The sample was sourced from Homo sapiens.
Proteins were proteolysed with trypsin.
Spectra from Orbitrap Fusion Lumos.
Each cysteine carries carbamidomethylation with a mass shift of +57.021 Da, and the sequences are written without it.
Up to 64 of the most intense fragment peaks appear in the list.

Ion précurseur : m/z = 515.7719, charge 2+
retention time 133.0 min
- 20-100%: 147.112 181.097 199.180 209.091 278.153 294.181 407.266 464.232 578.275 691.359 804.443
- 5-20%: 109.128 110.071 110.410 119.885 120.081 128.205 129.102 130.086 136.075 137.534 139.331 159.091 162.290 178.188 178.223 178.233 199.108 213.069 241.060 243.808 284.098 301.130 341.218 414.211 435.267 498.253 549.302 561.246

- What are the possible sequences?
  EPLLNWMK (prob. 99%)

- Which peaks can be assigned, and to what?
  147.11: y_1
278.15: y_2
464.23: y_3
578.28: y_4
691.36: y_5
804.44: y_6
129.10: y_1-H2O
130.09: y_1-NH3
561.25: y_4-NH3
209.09: b_2-H2O
549.30: b_5-H2O
199.11: a_2
301.13: internal NW
341.22: internal LLN
414.21: internal LNW
159.09: imm W

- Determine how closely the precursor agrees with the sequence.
  Error -2.4 ppm vs. calculated m/z 515.7731.